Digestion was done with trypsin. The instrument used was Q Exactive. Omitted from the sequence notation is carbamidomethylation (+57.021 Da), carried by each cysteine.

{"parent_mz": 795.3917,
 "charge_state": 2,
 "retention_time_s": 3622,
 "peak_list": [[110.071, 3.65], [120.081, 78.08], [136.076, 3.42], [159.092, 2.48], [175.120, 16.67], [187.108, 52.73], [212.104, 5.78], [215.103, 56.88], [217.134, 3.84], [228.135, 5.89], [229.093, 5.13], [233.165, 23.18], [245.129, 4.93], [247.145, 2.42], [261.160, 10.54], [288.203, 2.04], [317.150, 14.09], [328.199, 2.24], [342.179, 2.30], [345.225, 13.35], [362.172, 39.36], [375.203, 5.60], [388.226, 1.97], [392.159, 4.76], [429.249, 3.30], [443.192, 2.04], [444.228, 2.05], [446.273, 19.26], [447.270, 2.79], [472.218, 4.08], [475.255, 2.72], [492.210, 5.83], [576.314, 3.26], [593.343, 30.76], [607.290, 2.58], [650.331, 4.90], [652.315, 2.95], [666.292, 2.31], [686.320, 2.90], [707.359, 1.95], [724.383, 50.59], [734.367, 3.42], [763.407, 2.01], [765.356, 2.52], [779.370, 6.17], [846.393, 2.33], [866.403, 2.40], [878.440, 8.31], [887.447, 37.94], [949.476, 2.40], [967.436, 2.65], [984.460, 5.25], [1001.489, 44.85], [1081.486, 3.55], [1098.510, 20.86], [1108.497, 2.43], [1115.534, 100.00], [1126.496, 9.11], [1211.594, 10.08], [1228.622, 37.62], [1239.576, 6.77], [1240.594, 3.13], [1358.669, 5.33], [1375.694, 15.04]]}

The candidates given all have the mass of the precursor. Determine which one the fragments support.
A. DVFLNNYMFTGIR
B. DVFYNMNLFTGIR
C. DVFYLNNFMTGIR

Option A, DVFLNNYMFTGIR. The counts of b and y ions that match are 16 for A, 9 for B and 10 for C.

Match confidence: 99%
Fragment assignments: immonium F = 120.081; immonium Y = 136.076; y1+ = 175.120; a2+ = 187.108; b2+ = 215.103; int. LN = 228.135; int. NN = 229.093; int. FL-CO = 233.165; int. VF = 247.145; int. FL = 261.160; y2+ = 288.203; y3-NH3+ = 328.199; int. LNN = 342.179; y3+ = 345.225; b3+ = 362.172; int. FLN = 375.203; int. NNY = 392.159; y4-NH3+ = 429.249; y7++ = 444.228; y4+ = 446.273; b4+ = 475.255; y5-NH3+ = 576.314; y5+ = 593.343; b6-NH3+ = 686.320; y6-NH3+ = 707.359; y6+ = 724.383; b7+ = 866.403; y7+ = 887.447; y8-NH3+ = 984.460; y8+ = 1001.489; y9-NH3+ = 1098.510; y9+ = 1115.534; b9-H2O+ = 1126.496; y10-NH3+ = 1211.594; y10+ = 1228.622; y11-NH3+ = 1358.669; y11+ = 1375.694